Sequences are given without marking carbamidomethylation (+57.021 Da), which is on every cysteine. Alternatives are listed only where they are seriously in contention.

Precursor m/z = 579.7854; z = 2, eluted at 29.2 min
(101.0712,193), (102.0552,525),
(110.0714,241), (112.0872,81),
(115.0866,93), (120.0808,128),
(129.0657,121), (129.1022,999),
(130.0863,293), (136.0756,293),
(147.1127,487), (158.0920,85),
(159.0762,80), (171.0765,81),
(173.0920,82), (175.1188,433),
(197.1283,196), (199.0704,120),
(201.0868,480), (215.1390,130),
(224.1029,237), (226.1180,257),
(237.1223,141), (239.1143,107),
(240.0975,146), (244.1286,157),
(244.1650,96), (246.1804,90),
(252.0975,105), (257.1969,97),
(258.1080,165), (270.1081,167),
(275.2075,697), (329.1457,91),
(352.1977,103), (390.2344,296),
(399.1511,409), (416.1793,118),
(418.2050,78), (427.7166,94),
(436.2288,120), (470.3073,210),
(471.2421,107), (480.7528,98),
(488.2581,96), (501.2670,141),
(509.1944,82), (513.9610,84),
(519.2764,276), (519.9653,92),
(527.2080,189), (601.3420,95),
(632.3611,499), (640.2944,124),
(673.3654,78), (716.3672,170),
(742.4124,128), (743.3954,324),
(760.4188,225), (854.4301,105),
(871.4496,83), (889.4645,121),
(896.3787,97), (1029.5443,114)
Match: [Gln->pyro-Glu]-QSAEQLEDKK
Assignment confidence: near certain, 99%
Could also be: none
Modified residues: cyclisation to pyroglutamate on the N-terminus
Precursor mass error: -0.2 ppm
Explained intensity: 66%
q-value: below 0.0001
Species: Homo sapiens
Residues the ladder does not order: Q1-S2
Peak annotations:
129.1022 → y1-H2O
275.2075 → y2
102.0552 → Imm-E
632.3611 → y5
147.1127 → y1
201.0868 → internal-AE
399.1511 → b4
743.3954 → y6-NH3
390.2344 → y3
130.0863 → y1-NH3
519.2764 → y4
760.4188 → y6
101.0712 → Imm-Q
527.2080 → b5
270.1081 → b3
258.1080 → internal-EQ
244.1286 → internal-DK
240.0975 → internal-EQ-H2O
501.2670 → y4-H2O
742.4124 → y6-H2O
640.2944 → b6
889.4645 → y7
436.2288 → y7-H2O++
199.0704 → b2
416.1793 → internal-SAEQ
252.0975 → b3-H2O
480.7528 → y8++
257.1969 → y2-H2O
329.1457 → internal-AEQ
871.4496 → y7-H2O
173.0920 → internal-AE-CO
509.1944 → b5-H2O
171.0765 → a2
159.0762 → internal-SA

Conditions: The sample originates from Homo sapiens. Sample details: strain: VCaP; material: prostate cancer cell line. Digestion was done with trypsin. The instrument in this experiment was Q Exactive Plus; ions were fragmented by HCD.